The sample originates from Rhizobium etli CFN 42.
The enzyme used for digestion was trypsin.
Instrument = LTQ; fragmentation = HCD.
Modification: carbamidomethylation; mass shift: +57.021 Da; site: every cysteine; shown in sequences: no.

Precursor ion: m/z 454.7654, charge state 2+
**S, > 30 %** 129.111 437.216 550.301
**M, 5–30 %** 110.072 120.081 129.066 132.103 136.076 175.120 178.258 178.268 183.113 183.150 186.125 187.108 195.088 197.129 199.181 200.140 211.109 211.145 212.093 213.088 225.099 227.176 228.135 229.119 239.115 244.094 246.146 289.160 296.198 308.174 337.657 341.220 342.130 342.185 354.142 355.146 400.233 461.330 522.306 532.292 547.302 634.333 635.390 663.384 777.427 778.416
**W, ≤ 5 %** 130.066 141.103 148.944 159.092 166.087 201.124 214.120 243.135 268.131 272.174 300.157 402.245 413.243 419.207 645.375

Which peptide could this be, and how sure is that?
#1 HGIEILNI (confidence 0.99)

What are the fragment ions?
132.103 y1+ +I | 246.146 y2+ +N | 195.088 b2+ +HG | 308.174 b3+ +I | 437.216 b4+ +E | 550.301 b5+ +I | 663.384 b6+ +L | 777.427 b7+ +N | 228.135 y2-H2O+ | 229.119 y2-NH3+ | 341.220 y3-H2O+ | 419.207 b4-H2O+ | 532.292 b5-H2O+ | 645.375 b6-H2O+ | 522.306 a5+ | 635.390 a6+ | 300.157 internal GIE | 413.243 internal GIEI | 110.072 imm(H)